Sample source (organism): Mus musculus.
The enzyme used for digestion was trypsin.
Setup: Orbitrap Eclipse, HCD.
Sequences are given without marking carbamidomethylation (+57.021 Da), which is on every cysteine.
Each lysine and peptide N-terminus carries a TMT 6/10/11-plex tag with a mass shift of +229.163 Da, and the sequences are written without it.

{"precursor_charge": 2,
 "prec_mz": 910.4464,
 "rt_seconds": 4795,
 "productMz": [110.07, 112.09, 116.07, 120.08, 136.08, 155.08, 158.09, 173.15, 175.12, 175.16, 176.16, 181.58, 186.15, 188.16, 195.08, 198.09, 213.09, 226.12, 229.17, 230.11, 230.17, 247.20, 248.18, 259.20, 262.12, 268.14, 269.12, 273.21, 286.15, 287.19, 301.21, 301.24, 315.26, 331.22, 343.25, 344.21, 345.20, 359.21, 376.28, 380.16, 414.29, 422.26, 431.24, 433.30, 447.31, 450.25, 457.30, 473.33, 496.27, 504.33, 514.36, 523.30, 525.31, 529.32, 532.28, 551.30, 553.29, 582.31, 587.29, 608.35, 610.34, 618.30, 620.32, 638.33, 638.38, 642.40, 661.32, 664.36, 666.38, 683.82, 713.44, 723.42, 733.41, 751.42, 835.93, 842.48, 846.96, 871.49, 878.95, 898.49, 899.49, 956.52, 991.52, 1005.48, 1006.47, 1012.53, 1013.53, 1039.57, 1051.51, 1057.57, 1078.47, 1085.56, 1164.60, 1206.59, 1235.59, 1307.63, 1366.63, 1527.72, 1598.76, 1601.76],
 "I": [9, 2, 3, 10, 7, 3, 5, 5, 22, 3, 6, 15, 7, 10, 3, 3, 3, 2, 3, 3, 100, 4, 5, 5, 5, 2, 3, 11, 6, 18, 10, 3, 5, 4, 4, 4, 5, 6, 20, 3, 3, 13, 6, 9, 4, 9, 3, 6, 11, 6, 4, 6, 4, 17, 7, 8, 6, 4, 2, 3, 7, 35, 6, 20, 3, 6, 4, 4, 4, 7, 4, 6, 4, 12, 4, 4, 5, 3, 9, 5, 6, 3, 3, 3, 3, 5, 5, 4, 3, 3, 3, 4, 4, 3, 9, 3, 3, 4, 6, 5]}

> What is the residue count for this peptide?
The peptide is 13 residues long.

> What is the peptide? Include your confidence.
GYTSIFNM[Oxidation]ETQQR (very strong, 99%)

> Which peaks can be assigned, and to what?
112.09 immonium R-NH3, 120.08 immonium F, 136.08 immonium Y, 158.09 y1-NH3, 175.12 y1, 230.17 intact tag, 259.20 a1, 286.15 y2-NH3, 287.19 b1, 422.26 a2, 431.24 y3, 450.25 b2, 523.30 a3, 532.28 y4, 551.30 b3, 610.34 a4, 620.32 b4-H2O, 638.33 b4, 661.32 y5, 723.42 a5, 733.41 b5-H2O, 751.42 b5, 898.49 b6, 1005.48 y8-CH4SO, 1006.47 y8-CH4SO M+1, 1012.53 b7, 1013.53 b7 M+1

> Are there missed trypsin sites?
Count: 0.

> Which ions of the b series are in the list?
b1, b2, b3, b4, b5, b6 and b7.

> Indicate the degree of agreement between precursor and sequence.
Calculation gives m/z 910.4459, hence an error of +0.5 ppm.